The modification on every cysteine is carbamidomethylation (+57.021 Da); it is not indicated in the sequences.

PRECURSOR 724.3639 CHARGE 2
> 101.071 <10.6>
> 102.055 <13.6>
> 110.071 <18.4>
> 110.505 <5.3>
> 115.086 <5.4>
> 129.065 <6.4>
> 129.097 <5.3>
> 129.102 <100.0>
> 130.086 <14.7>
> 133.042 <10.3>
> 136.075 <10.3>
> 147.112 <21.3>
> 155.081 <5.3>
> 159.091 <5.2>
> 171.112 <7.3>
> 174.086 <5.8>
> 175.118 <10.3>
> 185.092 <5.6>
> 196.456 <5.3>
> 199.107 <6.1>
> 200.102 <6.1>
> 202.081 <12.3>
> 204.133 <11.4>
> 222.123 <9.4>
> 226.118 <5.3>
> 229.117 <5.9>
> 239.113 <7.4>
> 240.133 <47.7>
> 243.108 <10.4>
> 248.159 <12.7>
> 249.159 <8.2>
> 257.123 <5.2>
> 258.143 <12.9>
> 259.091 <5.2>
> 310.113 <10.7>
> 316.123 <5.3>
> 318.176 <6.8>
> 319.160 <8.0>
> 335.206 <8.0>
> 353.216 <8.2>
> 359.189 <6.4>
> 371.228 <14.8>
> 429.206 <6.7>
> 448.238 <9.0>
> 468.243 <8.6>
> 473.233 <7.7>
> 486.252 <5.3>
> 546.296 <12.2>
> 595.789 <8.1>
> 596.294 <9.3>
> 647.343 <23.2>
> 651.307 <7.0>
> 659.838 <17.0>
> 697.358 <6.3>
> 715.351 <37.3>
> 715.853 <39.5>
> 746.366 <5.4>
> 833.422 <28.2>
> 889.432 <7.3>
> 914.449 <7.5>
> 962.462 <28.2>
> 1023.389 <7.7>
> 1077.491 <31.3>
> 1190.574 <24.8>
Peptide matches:
1. EKLDEWTNREK	confident, 99%
Modified residues: none | Calculated mass: 1446.7103 Da | Error: +2.0 ppm | Taxon: Sparus aurata | Stretches of unproven order: N8-E10
Annotation:
> 101.071 <10.6> (?)
> 102.055 <13.6> (a1)
> 110.071 <18.4> (?)
> 110.505 <5.3> (?)
> 115.086 <5.4> (?)
> 129.065 <6.4> (?)
> 129.097 <5.3> (?)
> 129.102 <100.0> (y1-H2O)
> 130.086 <14.7> (y1-NH3)
> 133.042 <10.3> (?)
> 136.075 <10.3> (?)
> 147.112 <21.3> (y1)
> 155.081 <5.3> (?)
> 159.091 <5.2> (imm. W)
> 171.112 <7.3> (?)
> 174.086 <5.8> (?)
> 175.118 <10.3> (?)
> 185.092 <5.6> (?)
> 196.456 <5.3> (?)
> 199.107 <6.1> (?)
> 200.102 <6.1> (?)
> 202.081 <12.3> (?)
> 204.133 <11.4> (?)
> 222.123 <9.4> (?)
> 226.118 <5.3> (?)
> 229.117 <5.9> (LD internal)
> 239.113 <7.4> (?)
> 240.133 <47.7> (b2-H2O)
> 243.108 <10.4> (?)
> 248.159 <12.7> (?)
> 249.159 <8.2> (?)
> 257.123 <5.2> (?)
> 258.143 <12.9> (b2)
> 259.091 <5.2> (?)
> 310.113 <10.7> (?)
> 316.123 <5.3> (?)
> 318.176 <6.8> (?)
> 319.160 <8.0> (?)
> 335.206 <8.0> (?)
> 353.216 <8.2> (b3-H2O)
> 359.189 <6.4> (?)
> 371.228 <14.8> (b3)
> 429.206 <6.7> (?)
> 448.238 <9.0> (?)
> 468.243 <8.6> (b4-H2O)
> 473.233 <7.7> (?)
> 486.252 <5.3> (b4)
> 546.296 <12.2> (y4)
> 595.789 <8.1> (y9^2)
> 596.294 <9.3> (y9^2 isotope)
> 647.343 <23.2> (y5)
> 651.307 <7.0> (b10^2)
> 659.838 <17.0> (y10^2)
> 697.358 <6.3> (?)
> 715.351 <37.3> (precursor-H2O^2)
> 715.853 <39.5> (precursor-H2O^2 isotope)
> 746.366 <5.4> (?)
> 833.422 <28.2> (y6)
> 889.432 <7.3> (?)
> 914.449 <7.5> (?)
> 962.462 <28.2> (y7)
> 1023.389 <7.7> (?)
> 1077.491 <31.3> (y8)
> 1190.574 <24.8> (y9)

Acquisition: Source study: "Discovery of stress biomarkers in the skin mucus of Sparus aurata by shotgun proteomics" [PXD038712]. The sample is from Sparus aurata. Sample conditions: material: skin mucus; treatment: hypoxia. Cleavage enzyme: trypsin. Acquisition was done on Q Exactive.